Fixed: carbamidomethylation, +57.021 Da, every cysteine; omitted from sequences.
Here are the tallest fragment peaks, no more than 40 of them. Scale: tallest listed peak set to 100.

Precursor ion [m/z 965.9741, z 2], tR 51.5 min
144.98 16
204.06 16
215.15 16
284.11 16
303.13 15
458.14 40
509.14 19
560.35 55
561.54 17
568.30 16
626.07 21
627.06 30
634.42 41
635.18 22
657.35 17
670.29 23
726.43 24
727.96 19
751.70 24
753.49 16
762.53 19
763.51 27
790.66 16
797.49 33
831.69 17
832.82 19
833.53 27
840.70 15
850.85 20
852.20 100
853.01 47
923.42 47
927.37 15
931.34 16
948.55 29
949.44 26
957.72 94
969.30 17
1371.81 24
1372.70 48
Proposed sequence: IDRENWVGQASDLAGSRG
Confidence in the match: 90%
PTMs: none | Formula: C80H127N27O29 | Calculated monoisotopic mass: 1929.9293 Da | Error: +2.2 ppm | Intensity explained: 27% | Backbone bonds with an ion: 4 of 17 | From protein: NADH-quinone oxidoreductase subunit NuoE (nuoE, A0AAX3WI28) | Protein positions: 395-412 | Taxon: Methylorubrum extorquens | Measured neutral mass: 1929.934 Da
Labelled peaks: 215.15 -> y2-NH3 | 560.35 -> y6 | 561.54 -> y6 13C | 657.35 -> y7-H2O | 762.53 -> y8 | 797.49 -> b6-NH3 | 833.53 -> y9 | 852.20 -> y16^2 | 1371.81 -> b12

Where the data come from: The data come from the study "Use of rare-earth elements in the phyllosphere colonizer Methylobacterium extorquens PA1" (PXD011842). organism=Methylorubrum extorquens PA1. Conditions of this sample: strain: PA1; material: bacterial cells. Enzymatic digestion was performed using trypsin. The instrument in this experiment was Orbitrap Fusion; ions were fragmented by HCD. Fragment tolerance: 0.5 m/z.